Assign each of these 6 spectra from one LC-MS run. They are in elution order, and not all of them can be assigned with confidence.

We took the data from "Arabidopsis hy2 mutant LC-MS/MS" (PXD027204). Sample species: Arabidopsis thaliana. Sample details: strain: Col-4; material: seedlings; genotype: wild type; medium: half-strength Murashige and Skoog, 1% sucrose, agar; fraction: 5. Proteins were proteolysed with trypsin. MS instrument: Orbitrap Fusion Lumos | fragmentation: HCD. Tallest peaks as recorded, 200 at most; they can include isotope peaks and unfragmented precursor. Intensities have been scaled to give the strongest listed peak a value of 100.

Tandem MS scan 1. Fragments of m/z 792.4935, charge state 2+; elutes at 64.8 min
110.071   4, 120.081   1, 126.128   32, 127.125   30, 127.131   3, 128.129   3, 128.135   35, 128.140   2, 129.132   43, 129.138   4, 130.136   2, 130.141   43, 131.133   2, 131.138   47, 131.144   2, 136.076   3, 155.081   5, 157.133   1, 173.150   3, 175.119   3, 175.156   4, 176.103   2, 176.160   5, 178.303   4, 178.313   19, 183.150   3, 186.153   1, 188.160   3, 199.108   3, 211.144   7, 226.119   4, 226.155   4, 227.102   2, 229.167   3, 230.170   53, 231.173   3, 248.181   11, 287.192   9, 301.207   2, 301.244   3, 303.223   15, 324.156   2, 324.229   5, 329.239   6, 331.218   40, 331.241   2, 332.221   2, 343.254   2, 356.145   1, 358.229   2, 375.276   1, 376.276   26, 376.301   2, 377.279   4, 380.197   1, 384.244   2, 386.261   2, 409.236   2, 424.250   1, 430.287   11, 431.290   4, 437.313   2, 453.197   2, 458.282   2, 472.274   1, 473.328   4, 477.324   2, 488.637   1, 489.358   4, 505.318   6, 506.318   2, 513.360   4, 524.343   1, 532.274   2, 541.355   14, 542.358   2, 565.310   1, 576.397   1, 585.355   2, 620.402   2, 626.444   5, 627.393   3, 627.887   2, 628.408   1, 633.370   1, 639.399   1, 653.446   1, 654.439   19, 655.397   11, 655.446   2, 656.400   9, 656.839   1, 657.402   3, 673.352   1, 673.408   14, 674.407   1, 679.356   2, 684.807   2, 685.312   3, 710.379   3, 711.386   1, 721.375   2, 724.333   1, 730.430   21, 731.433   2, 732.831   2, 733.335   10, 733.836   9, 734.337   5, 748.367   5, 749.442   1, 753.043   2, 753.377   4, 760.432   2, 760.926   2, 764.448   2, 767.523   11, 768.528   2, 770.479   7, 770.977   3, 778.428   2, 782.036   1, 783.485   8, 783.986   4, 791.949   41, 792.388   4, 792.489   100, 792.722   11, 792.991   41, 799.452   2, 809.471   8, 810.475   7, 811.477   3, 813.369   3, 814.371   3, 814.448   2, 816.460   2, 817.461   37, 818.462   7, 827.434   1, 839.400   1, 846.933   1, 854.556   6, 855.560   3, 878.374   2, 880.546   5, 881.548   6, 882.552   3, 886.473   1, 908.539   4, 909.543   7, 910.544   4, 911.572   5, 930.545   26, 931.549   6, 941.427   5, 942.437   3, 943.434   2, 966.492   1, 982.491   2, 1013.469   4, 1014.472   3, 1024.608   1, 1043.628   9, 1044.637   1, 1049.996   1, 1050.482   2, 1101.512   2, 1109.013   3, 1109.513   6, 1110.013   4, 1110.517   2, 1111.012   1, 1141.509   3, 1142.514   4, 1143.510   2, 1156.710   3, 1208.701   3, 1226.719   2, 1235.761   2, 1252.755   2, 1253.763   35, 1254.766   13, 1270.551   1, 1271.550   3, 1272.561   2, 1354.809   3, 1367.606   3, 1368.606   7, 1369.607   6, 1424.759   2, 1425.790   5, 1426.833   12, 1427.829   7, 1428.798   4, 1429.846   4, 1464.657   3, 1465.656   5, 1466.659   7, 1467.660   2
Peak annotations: reporter ion (126.128); reporter ion (127.125); reporter ion (127.131); reporter ion (128.129); reporter ion (128.135); reporter ion (128.140); reporter ion (129.132); reporter ion (129.138); reporter ion (130.136); reporter ion (130.141); reporter ion (131.133); reporter ion (131.138); reporter ion (131.144); internal-GP (155.081); internal-PL-CO (183.150); internal-PL (211.144); internal-GPA (226.119); cleaved tag (230.170); cleaved tag+i (231.173); a1 (303.223); internal-PLI (324.229); b1 (331.218); b1+i (332.221); y1 (376.276); y1+i (377.279); y6^2 (409.236); internal-PLII (437.313); y2 (505.318); y2+i (506.318); a3 (513.360); internal-PLIIS (524.343); b3 (541.355); b3+i (542.358); a4 (626.444); y10^2 (627.393); b4 (654.439); y4-H2O (655.397); b4+i (655.446); y4-H2O+i (656.400); y4-H2O+2i (657.402); y4 (673.408); y4+i (674.407); y5 (730.430); y5+i (731.433); b5 (767.523); b5+i (768.528); p-H2O^2 (783.485); p-H2O^2+i (783.986); p^2 (792.489); p^2+i (792.991); y6-H2O (799.452); y6 (817.461); y6+i (818.462); b6 (854.556); b6+i (855.560); b7 (911.572); y7 (930.545); y7+i (931.549); y8 (1043.628); y8+i (1044.637); y9 (1156.710); b10 (1208.701); y10-H2O (1235.761); y10 (1253.763); y10+i (1254.766)
Matches:
- [TMT6plex]-TPLIISGPAEK[TMT6plex], probability 0.99

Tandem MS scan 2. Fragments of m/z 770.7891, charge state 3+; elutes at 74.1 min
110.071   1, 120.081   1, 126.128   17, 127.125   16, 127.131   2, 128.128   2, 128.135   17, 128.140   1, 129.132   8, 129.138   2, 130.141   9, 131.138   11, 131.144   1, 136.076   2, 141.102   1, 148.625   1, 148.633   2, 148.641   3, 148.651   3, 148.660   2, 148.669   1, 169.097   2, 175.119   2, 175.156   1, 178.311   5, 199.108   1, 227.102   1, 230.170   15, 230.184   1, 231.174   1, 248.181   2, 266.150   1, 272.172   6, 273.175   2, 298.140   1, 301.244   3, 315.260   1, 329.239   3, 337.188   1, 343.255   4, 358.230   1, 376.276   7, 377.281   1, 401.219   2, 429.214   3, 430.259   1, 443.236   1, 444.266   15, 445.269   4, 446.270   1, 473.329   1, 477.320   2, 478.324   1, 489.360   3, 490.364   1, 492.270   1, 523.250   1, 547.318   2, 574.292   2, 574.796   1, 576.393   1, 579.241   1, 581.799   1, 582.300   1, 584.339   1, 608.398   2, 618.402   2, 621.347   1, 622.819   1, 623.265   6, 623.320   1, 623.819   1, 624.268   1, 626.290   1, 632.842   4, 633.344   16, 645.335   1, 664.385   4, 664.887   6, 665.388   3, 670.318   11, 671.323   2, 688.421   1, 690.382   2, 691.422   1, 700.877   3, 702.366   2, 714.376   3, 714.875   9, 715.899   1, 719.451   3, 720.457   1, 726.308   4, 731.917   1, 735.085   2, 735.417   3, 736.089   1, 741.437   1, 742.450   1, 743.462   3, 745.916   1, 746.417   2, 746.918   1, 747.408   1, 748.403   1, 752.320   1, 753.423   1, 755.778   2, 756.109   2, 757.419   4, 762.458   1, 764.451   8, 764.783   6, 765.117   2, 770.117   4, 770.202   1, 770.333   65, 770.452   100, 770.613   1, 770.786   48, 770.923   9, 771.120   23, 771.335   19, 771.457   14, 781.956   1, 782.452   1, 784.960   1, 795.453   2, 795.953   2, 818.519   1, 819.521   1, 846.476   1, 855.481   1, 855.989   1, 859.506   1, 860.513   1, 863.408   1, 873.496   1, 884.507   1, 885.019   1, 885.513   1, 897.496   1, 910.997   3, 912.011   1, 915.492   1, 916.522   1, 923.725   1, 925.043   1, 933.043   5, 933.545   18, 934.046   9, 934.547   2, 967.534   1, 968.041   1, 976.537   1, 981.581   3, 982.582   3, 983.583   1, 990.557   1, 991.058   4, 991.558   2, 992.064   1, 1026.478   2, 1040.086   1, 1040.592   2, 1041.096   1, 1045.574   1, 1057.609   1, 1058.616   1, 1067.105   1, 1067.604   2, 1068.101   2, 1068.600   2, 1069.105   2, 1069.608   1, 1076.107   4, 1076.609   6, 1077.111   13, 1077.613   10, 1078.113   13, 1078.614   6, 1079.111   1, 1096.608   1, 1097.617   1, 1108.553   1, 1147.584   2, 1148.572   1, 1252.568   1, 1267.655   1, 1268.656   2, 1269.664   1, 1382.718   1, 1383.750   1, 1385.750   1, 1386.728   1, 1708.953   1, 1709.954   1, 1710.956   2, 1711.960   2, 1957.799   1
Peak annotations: reporter ion (126.128); reporter ion (127.125); reporter ion (127.131); reporter ion (128.128); reporter ion (128.135); reporter ion (128.140); reporter ion (129.132); reporter ion (129.138); reporter ion (130.141); reporter ion (131.138); reporter ion (131.144); Y immonium (136.076); cleaved tag (230.170); cleaved tag+i (231.174); a1 (301.244); b1 (329.239); y1 (376.276); y1+i (377.281); b2 (444.266); b2+i (445.269); b2+2i (446.270); y2 (489.360); y2+i (490.364); y3 (618.402); b8^2 (664.385); b8^2+i (664.887); b8^2+2i (665.388); y4 (719.451); y4+i (720.457); b5 (741.437); b9^2 (745.916); b9^2+i (746.417); b9^2+2i (746.918); p^3 (770.117); p^3+i (770.452); p^3+2i (770.786); p^3+3i (771.120); b10^2 (795.453); b10^2+i (795.953); y5 (818.519); y5+i (819.521); b6 (855.481); internal-PTVNK[TMT6plex]D (884.507); internal-PTVNK[TMT6plex]D+i (885.513); y12^2 (933.043); y12^2+i (933.545); y12^2+2i (934.046); y12^2+3i (934.547); y6 (981.581); y6+i (982.582); y6+2i (983.583); y13^2 (990.557); y13^2+i (991.058); y13^2+2i (991.558); y13^2+3i (992.064); y7 (1096.608); y7+i (1097.617)
Matches:
- [TMT6plex]-VDPTVNK[TMT6plex]DYVTELK[TMT6plex] with an M+2 precursor, probability 0.99

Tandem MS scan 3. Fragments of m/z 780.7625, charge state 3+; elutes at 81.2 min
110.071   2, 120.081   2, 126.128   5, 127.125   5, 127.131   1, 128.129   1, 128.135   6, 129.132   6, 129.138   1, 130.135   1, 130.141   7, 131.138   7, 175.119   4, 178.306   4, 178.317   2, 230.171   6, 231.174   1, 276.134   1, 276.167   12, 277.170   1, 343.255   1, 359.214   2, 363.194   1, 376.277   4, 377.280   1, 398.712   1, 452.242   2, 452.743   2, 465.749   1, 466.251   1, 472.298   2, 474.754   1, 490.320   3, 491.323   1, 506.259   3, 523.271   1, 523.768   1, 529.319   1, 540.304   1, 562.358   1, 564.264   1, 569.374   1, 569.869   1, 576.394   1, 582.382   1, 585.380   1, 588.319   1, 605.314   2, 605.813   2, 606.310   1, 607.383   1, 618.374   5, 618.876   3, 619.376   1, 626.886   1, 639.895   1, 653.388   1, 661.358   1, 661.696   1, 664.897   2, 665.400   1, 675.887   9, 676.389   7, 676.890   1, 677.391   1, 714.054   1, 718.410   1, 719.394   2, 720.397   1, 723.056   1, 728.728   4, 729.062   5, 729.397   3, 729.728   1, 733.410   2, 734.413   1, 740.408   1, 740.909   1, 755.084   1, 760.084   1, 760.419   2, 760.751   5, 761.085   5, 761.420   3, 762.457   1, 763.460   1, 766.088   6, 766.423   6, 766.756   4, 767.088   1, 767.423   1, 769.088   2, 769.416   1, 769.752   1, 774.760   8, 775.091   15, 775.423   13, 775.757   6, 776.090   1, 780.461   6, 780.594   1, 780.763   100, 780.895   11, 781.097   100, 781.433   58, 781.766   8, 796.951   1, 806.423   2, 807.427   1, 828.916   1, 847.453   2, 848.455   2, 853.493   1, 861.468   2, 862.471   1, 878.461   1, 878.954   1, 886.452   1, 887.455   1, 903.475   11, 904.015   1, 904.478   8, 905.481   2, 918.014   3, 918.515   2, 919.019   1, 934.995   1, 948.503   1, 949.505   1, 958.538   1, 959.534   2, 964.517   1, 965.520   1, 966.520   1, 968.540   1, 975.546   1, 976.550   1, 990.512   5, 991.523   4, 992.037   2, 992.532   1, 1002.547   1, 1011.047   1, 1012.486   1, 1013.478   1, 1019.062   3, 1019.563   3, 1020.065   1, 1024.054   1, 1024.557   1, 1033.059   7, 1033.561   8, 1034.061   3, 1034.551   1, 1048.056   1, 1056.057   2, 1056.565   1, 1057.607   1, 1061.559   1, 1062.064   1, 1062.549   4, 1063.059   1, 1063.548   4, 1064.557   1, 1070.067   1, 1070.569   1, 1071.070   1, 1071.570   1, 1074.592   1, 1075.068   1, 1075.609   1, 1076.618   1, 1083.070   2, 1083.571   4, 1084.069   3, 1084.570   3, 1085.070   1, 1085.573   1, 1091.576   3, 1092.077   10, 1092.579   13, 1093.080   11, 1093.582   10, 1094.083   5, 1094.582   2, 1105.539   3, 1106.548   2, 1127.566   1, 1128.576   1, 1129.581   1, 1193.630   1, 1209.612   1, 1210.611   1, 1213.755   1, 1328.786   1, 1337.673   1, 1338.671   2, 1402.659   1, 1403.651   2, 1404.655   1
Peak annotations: reporter ion (126.128); reporter ion (127.125); reporter ion (127.131); reporter ion (128.129); reporter ion (128.135); reporter ion (129.132); reporter ion (129.138); reporter ion (130.135); reporter ion (130.141); reporter ion (131.138); y1 (175.119); cleaved tag (230.171); cleaved tag+i (231.174); y2 (276.167); y2+i (277.170); b1 (359.214); b2 (472.298); y4 (506.259); y9^2 (564.264); b3 (585.380); internal-K[TMT6plex]DD (588.319); b7^2 (607.383); y15^3 (661.358); y15^3+i (661.696); b8^2 (664.897); b8^2+i (665.400); b9^2 (740.408); b9^2+i (740.909); p-H2O^3 (774.760); p-NH3^3 (775.091); p-NH3^3+i (775.423); p-NH3^3+2i (775.757); p-NH3^3+3i (776.090); p^3 (780.763); p^3+i (781.097); p^3+2i (781.433); p^3+3i (781.766); b10^2 (796.951); y12^2 (828.916); b11^2 (853.493); y7 (861.468); y7+i (862.471); b12^2 (918.014); b12^2+i (918.515); b12^2+2i (919.019); y14^2 (934.995); b13-H2O^2 (959.534); b13^2 (968.540); y8 (1012.486); b14-H2O^2 (1024.054); b14-H2O^2+i (1024.557); b14^2 (1033.059); b14^2+i (1033.561); b14^2+2i (1034.061); b15-NH3^2 (1075.068); b7 (1213.755); b8 (1328.786)
Matches:
- [TMT6plex]-ELLVGK[TMT6plex]DDELLETETR with a sodium ion in place of a proton (+21.982 Da) (unlocalised), probability 0.90

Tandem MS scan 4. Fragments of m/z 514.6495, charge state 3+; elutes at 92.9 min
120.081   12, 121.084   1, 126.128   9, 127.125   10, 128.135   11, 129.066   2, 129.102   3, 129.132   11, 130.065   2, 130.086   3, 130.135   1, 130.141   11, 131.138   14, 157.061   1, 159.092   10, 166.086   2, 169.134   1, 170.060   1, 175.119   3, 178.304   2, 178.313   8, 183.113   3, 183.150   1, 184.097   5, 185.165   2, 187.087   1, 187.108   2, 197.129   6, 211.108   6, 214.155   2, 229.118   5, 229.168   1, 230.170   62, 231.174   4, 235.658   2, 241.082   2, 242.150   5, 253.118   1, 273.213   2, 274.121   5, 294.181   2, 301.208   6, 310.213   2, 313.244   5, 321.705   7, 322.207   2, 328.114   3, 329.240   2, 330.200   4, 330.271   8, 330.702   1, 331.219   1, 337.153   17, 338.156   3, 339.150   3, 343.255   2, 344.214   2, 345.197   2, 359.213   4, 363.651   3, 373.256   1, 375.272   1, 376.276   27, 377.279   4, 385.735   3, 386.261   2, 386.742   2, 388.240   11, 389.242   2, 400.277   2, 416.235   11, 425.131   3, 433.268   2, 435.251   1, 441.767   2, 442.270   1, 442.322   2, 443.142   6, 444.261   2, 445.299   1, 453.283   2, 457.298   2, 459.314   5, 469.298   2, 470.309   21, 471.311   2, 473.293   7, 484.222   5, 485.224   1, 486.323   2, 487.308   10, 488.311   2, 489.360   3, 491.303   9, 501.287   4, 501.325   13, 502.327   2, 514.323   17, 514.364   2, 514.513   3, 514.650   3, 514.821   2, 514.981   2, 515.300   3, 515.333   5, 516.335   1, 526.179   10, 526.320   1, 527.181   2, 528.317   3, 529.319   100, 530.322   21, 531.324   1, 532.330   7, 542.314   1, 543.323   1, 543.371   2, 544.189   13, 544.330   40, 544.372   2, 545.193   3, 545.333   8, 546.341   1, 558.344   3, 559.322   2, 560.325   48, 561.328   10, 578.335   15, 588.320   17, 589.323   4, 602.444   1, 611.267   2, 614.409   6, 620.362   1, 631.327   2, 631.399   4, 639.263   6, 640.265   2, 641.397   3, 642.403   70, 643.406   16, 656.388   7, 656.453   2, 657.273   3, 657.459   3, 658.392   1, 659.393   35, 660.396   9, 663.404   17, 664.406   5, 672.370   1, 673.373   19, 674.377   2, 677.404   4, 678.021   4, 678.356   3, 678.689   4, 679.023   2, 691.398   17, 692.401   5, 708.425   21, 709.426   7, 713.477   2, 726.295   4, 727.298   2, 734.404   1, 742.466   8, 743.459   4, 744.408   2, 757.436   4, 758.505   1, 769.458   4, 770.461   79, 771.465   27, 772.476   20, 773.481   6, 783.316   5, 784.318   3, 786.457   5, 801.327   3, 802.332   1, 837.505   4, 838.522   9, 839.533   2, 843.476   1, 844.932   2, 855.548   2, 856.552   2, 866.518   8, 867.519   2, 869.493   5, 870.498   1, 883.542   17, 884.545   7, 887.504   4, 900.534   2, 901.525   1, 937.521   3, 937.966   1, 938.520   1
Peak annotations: reporter ion (126.128); reporter ion (127.125); reporter ion (128.135); reporter ion (129.132); reporter ion (130.135); reporter ion (130.141); reporter ion (131.138); internal-LQ-CO (214.155); cleaved tag (230.170); cleaved tag+i (231.174); internal-LQ (242.150); y4^2 (330.200); y4^2+i (330.702); a1 (331.219); b1 (359.213); y1 (376.276); y1+i (377.279); a2 (388.240); a2+i (389.242); b2 (416.235); y6-H2O^2 (441.767); y6-H2O^2+i (442.270); y2-H2O (473.293); y2 (491.303); a3 (501.325); a3+i (502.327); p^3 (514.650); p^3+i (514.981); b3 (529.319); b3+i (530.322); b3+2i (531.324); y3-H2O (542.314); y3 (560.325); y3+i (561.328); a4 (614.409); b4 (642.403); b4+i (643.406); y4 (659.393); y4+i (660.396); a5 (742.466); b5 (770.461); p^2 (771.465); a6 (855.548); a6+i (856.552); b6-NH3 (866.518); b6-NH3+i (867.519); b6 (883.542); b6+i (884.545); y6 (900.534)
Matches:
- [TMT6plex]-EGLLQLVS[Dehydrated]DK[TMT6plex], probability 0.65
- [TMT6plex]-EGLLQLVSD[Dehydrated]K[TMT6plex], probability 0.25
Localization is not certain.

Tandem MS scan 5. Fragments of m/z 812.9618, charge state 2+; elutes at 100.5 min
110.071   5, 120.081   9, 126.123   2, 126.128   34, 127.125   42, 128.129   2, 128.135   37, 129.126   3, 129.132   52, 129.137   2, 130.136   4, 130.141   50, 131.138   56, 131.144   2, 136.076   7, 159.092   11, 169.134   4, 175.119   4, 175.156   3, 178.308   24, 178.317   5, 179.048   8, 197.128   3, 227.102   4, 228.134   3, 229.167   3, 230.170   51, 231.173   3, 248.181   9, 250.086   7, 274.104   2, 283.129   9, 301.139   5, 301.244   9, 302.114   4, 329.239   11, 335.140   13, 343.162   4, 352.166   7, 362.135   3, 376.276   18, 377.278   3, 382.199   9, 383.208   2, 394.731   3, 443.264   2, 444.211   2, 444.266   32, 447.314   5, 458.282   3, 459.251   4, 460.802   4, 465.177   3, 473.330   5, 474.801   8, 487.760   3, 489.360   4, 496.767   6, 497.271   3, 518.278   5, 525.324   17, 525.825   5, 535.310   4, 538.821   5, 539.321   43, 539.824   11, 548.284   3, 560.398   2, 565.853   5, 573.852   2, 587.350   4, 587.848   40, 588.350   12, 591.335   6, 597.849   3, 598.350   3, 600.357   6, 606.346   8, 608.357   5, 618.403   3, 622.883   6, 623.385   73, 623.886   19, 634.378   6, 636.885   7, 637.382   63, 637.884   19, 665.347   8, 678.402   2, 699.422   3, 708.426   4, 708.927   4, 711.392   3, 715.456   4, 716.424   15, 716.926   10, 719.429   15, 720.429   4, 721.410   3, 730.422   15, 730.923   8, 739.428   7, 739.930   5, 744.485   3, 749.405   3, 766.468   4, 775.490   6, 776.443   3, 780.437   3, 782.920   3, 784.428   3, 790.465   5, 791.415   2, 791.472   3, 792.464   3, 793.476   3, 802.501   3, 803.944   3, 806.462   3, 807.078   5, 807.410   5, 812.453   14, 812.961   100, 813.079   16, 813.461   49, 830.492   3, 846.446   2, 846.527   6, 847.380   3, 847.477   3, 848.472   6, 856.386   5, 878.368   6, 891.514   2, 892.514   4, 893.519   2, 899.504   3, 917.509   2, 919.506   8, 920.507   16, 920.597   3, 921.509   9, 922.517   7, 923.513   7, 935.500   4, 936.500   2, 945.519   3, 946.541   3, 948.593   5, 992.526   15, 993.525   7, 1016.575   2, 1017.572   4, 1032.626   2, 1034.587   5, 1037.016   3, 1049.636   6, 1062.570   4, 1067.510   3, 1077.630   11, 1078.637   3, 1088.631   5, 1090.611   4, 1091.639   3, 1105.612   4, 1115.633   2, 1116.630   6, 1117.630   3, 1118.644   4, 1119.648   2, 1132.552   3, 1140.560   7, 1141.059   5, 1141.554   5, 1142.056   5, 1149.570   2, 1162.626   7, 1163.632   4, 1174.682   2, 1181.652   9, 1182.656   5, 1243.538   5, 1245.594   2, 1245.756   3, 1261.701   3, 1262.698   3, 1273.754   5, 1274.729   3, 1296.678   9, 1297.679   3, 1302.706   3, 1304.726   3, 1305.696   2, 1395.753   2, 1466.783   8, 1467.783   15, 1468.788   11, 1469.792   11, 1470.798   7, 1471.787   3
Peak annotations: F immonium (120.081); reporter ion (126.123); reporter ion (126.128); reporter ion (127.125); reporter ion (128.129); reporter ion (128.135); reporter ion (129.126); reporter ion (129.132); reporter ion (129.137); reporter ion (130.136); reporter ion (130.141); reporter ion (131.138); reporter ion (131.144); W immonium (159.092); cleaved tag (230.170); cleaved tag+i (231.173); a1 (301.244); b1 (329.239); y2 (352.166); internal-PVW (383.208); b2 (444.266); b4^2 (474.801); b5^2 (539.321); b5^2+i (539.824); y4 (548.284); b6^2 (587.848); b6^2+i (588.350); b3 (591.335); internal-FK[TMT6plex]E (634.378); b7^2 (637.382); b7^2+i (637.884); b8-H2O^2 (721.410); b8^2 (730.422); b8^2+i (730.923); internal-DFK[TMT6plex]E (749.405); p^2 (812.961); p^2+i (813.461); a4 (920.597); b4 (948.593); y6-H2O (1016.575); y6 (1034.587); a5 (1049.636); b5 (1077.630); b5+i (1078.637); b6 (1174.682); y7 (1181.652); y7+i (1182.656); a7 (1245.756); b7 (1273.754); y8 (1296.678); y8+i (1297.679)
Matches:
- [TMT6plex]-VDFK[TMT6plex]EPVWF, probability 0.99

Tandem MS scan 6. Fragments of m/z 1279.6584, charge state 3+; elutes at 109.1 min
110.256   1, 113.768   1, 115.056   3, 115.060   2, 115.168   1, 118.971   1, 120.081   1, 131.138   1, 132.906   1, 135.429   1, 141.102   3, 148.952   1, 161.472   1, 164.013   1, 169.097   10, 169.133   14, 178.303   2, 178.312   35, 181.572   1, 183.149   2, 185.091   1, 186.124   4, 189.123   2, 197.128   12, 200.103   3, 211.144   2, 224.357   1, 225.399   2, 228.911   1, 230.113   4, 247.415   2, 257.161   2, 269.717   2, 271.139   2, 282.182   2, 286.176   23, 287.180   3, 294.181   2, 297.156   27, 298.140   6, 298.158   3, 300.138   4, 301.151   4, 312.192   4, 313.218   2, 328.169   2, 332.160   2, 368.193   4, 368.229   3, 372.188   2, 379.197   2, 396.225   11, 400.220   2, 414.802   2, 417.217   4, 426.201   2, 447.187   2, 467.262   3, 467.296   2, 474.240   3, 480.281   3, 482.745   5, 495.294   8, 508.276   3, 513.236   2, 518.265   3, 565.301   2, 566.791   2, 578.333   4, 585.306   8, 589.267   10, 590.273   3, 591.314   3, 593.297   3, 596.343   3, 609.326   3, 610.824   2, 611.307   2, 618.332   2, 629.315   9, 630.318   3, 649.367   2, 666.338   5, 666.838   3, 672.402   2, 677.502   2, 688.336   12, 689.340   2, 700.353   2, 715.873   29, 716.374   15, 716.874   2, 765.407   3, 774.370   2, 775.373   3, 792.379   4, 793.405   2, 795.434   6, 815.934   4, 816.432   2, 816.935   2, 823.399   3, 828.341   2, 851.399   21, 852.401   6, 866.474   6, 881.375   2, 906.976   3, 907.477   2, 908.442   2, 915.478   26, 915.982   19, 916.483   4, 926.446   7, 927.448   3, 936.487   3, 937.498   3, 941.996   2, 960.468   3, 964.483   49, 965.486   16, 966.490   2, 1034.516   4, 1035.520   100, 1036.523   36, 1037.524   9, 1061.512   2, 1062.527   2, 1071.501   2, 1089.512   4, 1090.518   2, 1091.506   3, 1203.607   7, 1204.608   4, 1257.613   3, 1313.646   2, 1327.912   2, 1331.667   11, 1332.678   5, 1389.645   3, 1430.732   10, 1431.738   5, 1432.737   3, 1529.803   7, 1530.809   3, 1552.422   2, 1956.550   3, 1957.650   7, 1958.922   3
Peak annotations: F immonium (120.081); reporter ion (131.138); internal-AP-CO (141.102); internal-AP (169.097); internal-VP-CO (169.133); internal-AP[Oxidation] (185.091); y2 (189.123); internal-VP (197.128); internal-AQ (200.103); internal-TQ (230.113); internal-QAA (271.139); internal-IAP (282.182); y3 (286.176); y3+i (287.180); internal-PAQ (297.156); internal-PEA (298.140); internal-PAQ+i (298.158); internal-PAM (300.138); internal-TQA (301.151); internal-MPV (328.169); internal-YPA (332.160); internal-APAQ (368.193); internal-TQAA (372.188); internal-PAQV (396.225); internal-VTQA (400.220); y4 (417.217); internal-DYPA (447.187); b2 (474.240); internal-PAQVV (495.294); y6 (585.306); b3 (589.267); b3+i (590.273); internal-PAQVVT (596.343); b4 (688.336); b4+i (689.340); a5 (823.399); b5 (851.399); b5+i (852.401); a6 (936.487); a6+i (937.498); b6 (964.483); b6+i (965.486); b6+2i (966.490); b7 (1035.520); b7+i (1036.523); b7+2i (1037.524); b9 (1203.607); b9+i (1204.608); b10-H2O (1313.646); b10 (1331.667); b10+i (1332.678); b11 (1430.732); b11+i (1431.738); b11+2i (1432.737); b12 (1529.803); b12+i (1530.809)
Matches:
- [TMT6plex]-EDDVYIAPAQVVTQAAFVPEAP[Oxidation]LTTTDYPAMPVA with an M+1 precursor, probability 0.45
- [TMT6plex]-EDDVYIAPAQVVTQAAFVP[Oxidation]EAPLTTTDYPAMPVA with an M+1 precursor, probability 0.45
Localization is not certain.